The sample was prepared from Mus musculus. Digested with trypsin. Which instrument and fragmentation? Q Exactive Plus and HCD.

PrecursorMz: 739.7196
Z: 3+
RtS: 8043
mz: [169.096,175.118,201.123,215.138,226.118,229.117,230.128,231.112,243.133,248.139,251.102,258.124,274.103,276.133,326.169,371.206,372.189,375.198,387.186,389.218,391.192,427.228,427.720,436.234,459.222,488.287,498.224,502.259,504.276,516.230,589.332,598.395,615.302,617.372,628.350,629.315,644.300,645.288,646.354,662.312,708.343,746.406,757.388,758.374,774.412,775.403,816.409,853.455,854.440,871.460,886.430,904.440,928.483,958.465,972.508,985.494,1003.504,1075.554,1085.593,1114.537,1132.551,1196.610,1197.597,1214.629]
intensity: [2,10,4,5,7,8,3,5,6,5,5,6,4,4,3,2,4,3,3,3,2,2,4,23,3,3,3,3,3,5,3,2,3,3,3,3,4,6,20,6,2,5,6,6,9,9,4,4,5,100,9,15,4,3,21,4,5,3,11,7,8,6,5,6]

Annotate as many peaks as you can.
175.118 -> y1, 201.123 -> internal-LS, 215.138 -> internal-LT, 226.118 -> internal-PQ, 229.117 -> internal-EV, 243.133 -> internal-EL, 248.139 -> a2, 258.124 -> b2-18, 274.103 -> internal-SGE, 276.133 -> b2, 371.206 -> b3-18, 372.189 -> b3-17, 375.198 -> y3, 387.186 -> internal-LSGE, 389.218 -> b3, 427.228 -> y8-18^2+, 427.720 -> y8-17^2+, 436.234 -> y8^2+, 459.222 -> b4-17, 488.287 -> y4, 589.332 -> y5, 644.300 -> b6-18, 645.288 -> b6-17, 646.354 -> y6, 662.312 -> b6, 757.388 -> b7-18, 758.374 -> b7-17, 774.412 -> y7, 775.403 -> b7, 853.455 -> y8-18, 854.440 -> y8-17, 871.460 -> y8, 886.430 -> b8-18, 904.440 -> b8, 972.508 -> y9, 985.494 -> b9-18, 1003.504 -> b9, 1085.593 -> y10, 1114.537 -> b10-18, 1132.551 -> b10, 1197.597 -> y11-17, 1214.629 -> y11

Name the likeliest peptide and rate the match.
QFLSGELEVELTPQGTLAER (prob. 0.99)

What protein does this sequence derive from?
Succinyl-CoA:3-ketoacid coenzyme A transferase 1, mitochondrial (Oxct1, Q9D0K2), residues 125 to 144.

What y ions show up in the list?
y1, y3, y4, y5, y6, y7, y8, y9, y10 and y11.